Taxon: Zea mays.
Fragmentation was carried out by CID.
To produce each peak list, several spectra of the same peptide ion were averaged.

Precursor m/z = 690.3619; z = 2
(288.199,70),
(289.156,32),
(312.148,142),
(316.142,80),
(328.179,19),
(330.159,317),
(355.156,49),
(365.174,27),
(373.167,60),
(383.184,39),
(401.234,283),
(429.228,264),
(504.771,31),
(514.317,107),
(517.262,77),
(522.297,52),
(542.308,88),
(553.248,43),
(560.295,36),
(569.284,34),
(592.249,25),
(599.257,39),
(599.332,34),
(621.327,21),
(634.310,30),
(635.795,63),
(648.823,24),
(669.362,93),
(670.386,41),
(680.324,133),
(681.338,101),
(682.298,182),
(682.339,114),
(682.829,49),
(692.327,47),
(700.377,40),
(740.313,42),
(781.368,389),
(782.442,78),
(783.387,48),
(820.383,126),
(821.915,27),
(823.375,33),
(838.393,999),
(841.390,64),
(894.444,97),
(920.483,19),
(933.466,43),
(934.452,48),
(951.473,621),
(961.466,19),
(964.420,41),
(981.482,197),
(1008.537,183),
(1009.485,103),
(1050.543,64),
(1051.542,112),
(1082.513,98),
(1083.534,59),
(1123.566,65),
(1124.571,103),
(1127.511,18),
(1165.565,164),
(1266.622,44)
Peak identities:
y2 288.199
y4 517.262
y5 680.324
y6 781.368
y7 838.393
y8 951.473
y9 1050.543
y10 1165.565
y11 1266.622
b3 330.159
b4 429.228
b5 542.308
b6 599.332
b7 700.377
y7-H2O 820.383
y8-H2O 933.466
y8-NH3 934.452
b3-H2O 312.148
a4 401.234
a5 514.317
p-H2O(2+) 681.338
TDV internal 316.142
DVI internal 328.179
Sequence: ITDVIGTYNDLR (99%)
Modifications: none | Formula: C60H98N16O21 | Monoisotopic mass: 1378.7092 Da | Explained intensity: 63% | Backbone bonds with an ion: 9 of 11